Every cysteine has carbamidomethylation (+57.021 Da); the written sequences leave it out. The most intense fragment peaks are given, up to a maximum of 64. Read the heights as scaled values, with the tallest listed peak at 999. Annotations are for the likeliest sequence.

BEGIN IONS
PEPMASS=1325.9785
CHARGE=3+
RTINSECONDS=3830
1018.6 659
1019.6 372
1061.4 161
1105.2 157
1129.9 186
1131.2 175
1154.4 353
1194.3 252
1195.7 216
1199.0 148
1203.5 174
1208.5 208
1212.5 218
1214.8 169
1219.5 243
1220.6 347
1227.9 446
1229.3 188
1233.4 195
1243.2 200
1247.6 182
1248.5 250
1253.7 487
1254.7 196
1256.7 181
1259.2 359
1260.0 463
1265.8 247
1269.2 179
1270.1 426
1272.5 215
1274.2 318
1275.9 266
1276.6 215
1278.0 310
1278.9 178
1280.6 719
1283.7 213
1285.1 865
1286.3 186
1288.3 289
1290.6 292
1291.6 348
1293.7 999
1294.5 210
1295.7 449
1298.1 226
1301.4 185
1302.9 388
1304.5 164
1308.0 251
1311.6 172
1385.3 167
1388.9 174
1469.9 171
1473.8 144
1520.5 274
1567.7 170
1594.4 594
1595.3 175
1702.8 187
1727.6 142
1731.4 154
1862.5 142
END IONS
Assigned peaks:
- y23^2, 1260.0
- y25^2, 1388.9
- y30^2, 1594.4
- y32^2, 1702.8
- y33^3, 1154.4
- b24^2, 1272.5
- b13-H2O, 1311.6
- y11 or b23-H2O^2, 1219.5
Likeliest peptide: EWSLGESPAGGEEQDKQNANSQLSTLFVEKPQTGSVK (0.60)

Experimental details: Digestion of the proteins employed trypsin. Peptides were fragmented with CID. Low-resolution MS/MS; allow 0.5 m/z on fragment masses.